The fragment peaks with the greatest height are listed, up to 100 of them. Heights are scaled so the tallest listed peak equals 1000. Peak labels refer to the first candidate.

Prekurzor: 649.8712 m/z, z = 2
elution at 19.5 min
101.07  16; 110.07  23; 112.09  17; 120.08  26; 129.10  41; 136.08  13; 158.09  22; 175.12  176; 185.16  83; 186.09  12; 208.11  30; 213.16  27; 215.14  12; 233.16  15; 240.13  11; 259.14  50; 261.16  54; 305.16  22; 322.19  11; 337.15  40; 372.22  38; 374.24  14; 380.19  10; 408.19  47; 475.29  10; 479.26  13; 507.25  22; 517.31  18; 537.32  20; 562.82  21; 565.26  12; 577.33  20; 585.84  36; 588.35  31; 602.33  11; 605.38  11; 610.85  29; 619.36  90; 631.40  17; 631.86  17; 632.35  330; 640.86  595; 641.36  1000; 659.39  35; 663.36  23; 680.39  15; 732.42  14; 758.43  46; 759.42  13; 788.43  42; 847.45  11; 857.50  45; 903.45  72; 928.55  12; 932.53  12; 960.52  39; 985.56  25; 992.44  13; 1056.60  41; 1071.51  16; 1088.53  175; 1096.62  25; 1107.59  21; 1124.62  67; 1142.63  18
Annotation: 175.12 y1 | 322.19 y2 | 619.36 y5 | 537.32 y10^2 | 585.84 y11^2 | 680.39 b7 | 1124.62 b11 | 562.82 b11^2 | 158.09 y1-NH3 | 305.16 y2-NH3 | 602.33 y5-NH3 | 758.43 y6-NH3 | 857.50 y7-NH3 | 985.56 y9-NH3 | 1056.60 y10-NH3 | 577.33 y11-NH3^2 | 208.11 b2-H2O | 337.15 b4-NH3 | 408.19 b5-NH3 | 507.25 b6-NH3 | 663.36 b7-NH3 | 759.42 b8-H2O | 847.45 b9-NH3 | 960.52 b10-NH3 | 1107.59 b11-NH3 | 101.07 a1 | 1096.62 a11 | 640.86 prec-H2O^2 | 641.36 prec-NH3^2 | 233.16 int IF-CO | 261.16 int IF | 112.09 Imm-R-NH3 | 120.08 Imm-F
Match: QPAGAVRPSIFR
Posterior probability: 0.90
PTMs: none
Chemical formula: C58H95N19O15
Precursor error: +1.8 ppm
Explained intensity: 68%
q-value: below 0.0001
Taxon: Akkermansia muciniphila
Residues the ladder does not order: A3-R7, P8-I10
Probable second peptide in the scan: VIGQDEAASAIAR, charge 2, m/z 650.85; its peaks: 213.16 b2 | 517.31 y5 | 588.35 y6 | 659.39 y7 | 788.43 y8 | 903.45 y9 | 1088.53 y11

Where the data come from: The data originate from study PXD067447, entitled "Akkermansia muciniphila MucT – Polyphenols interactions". Organism of origin: Akkermansia muciniphila ATCC BAA-835. Experimental condition: strain: MucT (ATCC BAA-835); material: cells; medium: basal medium; treatment: vehicle control; time: 21 h. Digestion enzyme: trypsin. Mass spectrometer: Orbitrap Exploris 480. Fragmentation method: HCD.